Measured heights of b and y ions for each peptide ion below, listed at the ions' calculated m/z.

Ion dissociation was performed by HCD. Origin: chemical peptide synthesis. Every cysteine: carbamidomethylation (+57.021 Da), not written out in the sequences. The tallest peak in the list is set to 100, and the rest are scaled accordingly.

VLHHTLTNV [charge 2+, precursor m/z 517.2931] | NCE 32
118.086	37	y1+
213.160	37	b2+
232.129	85	y2+
294.666	19	b5++
333.177	29	y3+
350.219	71	b3+
351.208	40	b6++
401.732	37	b7++
458.754	53	b8++
467.759	8	y8++
487.278	65	b4+
588.325	100	b5+
701.409	77	b6+
802.457	40	b7+
821.426	34	y7+
916.500	47	b8+
934.510	12	y8+

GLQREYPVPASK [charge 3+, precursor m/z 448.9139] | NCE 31
147.113	5	y1+
171.113	5	b2+
201.621	8	y4++
228.140	1	b4++
234.145	25	y2+
292.661	1	b5++
299.171	1	b3+
299.682	5	y6++
305.182	10	y3+
374.193	5	b6++
381.213	1	y7++
402.235	100	y4+
422.719	20	b7++
455.272	4	b4+
501.303	5	y5+
523.785	2	y9++
584.315	14	b5+
587.814	12	y10++
598.356	18	y6+
747.378	25	b6+
761.419	1	y7+
844.431	1	b7+
943.500	2	b8+

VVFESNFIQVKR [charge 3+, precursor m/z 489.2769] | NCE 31
175.119	20	y1+
199.144	34	b2+
303.214	7	y2+
395.750	6	y6++
402.282	8	y3+
452.772	8	y7++
496.288	45	y8++
530.341	24	y4+
560.809	30	y9++
634.343	100	y10++
643.425	23	y5+
683.878	17	y11++
790.493	15	y6+
904.536	10	y7+
991.568	40	y8+
1120.611	6	y9+

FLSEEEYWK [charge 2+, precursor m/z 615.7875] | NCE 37
147.113	23	y1+
261.160	33	b2+
333.192	100	y2+
348.192	4	b3+
477.234	1	b4+
496.255	46	y3+
606.277	1	b5+
625.298	19	y4+
754.341	20	y5+
883.383	9	y6+
970.415	69	y7+
1083.499	9	y8+

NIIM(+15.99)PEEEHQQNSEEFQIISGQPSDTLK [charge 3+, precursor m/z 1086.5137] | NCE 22
147.113	5	y1+
228.134	31	b2+
341.218	26	b3+
488.254	46	b4+
660.356	88	y6+
845.436	70	y8+
846.428	20	y15++
912.889	9	b15++
932.468	100	y9+
972.434	8	b8+
986.423	18	b16++
1045.552	78	y10+
1050.452	48	b17++
1106.994	90	b18++
1158.636	33	y11+
1163.536	41	b19++
1207.052	20	b20++
1208.075	20	y21++
1286.695	11	y12+
1299.593	25	b22++
1385.644	50	y24++
1459.161	15	y25++
1515.703	20	y26++

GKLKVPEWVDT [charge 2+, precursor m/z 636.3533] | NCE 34
120.066	51	y1+
186.124	85	b2+
235.092	97	y2+
299.208	40	b3+
312.216	2	b6++
334.161	7	y3+
376.737	9	b7++
427.303	39	b4+
469.777	65	b8++
519.311	24	b9++
520.240	9	y4+
526.371	100	b5+
576.824	19	b10++
623.424	5	b6+
746.336	34	y6+
752.466	44	b7+
845.404	6	y7+
938.546	97	b8+
973.499	7	y8+
1037.614	30	b9+
1086.583	10	y9+
1152.641	4	b10+

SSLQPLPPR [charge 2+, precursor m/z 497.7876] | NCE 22
175.071	2	b2+
175.119	1	y1+
241.658	1	y4++
272.172	1	y2+
288.155	7	b3+
290.184	3	y5++
354.214	5	y6++
369.224	17	y3+
410.756	3	y7++
416.214	26	b4+
482.309	2	y4+
513.267	1	b5+
579.361	100	y5+
626.351	7	b6+
707.420	7	y6+
723.404	1	b7+
820.504	1	y7+

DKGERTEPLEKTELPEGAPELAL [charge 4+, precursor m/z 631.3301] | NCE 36
132.102	100	y1+
203.139	75	y2+
244.129	7	b2+
301.151	5	b3+
316.223	2	y3+
408.696	4	b7++
430.193	1	b4+
457.222	2	b8++
505.255	1	b13+++
513.764	4	b9++
542.318	3	y5+
542.949	2	b14+++
575.300	4	b15+++
578.286	4	b10++
586.294	3	b5+
618.314	6	b16+++
637.322	18	b17+++
642.333	3	b11++
661.001	33	b18+++
687.342	3	b6+
692.857	2	b12++
693.352	5	b19+++
736.366	3	b20+++
741.390	1	y20+++
757.378	5	b13++
760.397	2	y21+++
799.420	1	y8+
805.438	4	y15++
813.920	13	b14++
816.385	11	b7+
862.447	3	b15++
913.437	3	b8+
918.485	2	y17++
926.968	7	b16++
955.479	11	b17++
969.009	2	y18++
990.997	59	b18++
1026.521	3	b9+
1104.045	17	b20++
1155.564	4	b10+

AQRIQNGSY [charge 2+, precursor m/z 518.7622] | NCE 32
182.081	100	y1+
200.103	9	b2+
269.113	38	y2+
299.177	3	b5++
356.198	35	b6++
356.204	35	b3+
384.709	10	b7++
419.214	5	y7++
428.225	3	b8++
469.288	16	b4+
568.236	3	y5+
597.347	49	b5+
711.390	31	b6+
768.411	47	b7+
837.421	34	y7+
855.443	49	b8+

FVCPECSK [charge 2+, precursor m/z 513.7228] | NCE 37
147.113	17	y1+
234.145	10	y2+
247.144	22	b2+
310.639	10	y5++
390.654	10	y6++
394.175	66	y3+
407.175	8	b3+
523.218	21	y4+
620.271	100	y5+
780.302	60	y6+
879.370	5	y7+

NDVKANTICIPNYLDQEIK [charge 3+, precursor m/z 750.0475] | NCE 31
147.113	21	y1+
230.077	12	b2+
260.197	7	y2+
329.146	10	b3+
372.188	7	b7++
389.239	2	y3+
428.730	2	b8++
454.740	5	y7++
517.298	14	y4+
560.288	40	y9++
616.830	5	y10++
632.325	20	y5+
642.321	7	b6+
743.368	31	b7+
745.409	16	y6+
856.452	19	b8+
896.451	2	y15++
908.472	25	y7+
930.451	2	b16++
1010.033	2	y17++
1016.483	16	b9+
1022.515	22	y8+
1051.515	3	b18++
1119.568	100	y9+
1129.567	8	b10+
1232.652	6	y10+
1392.683	9	y11+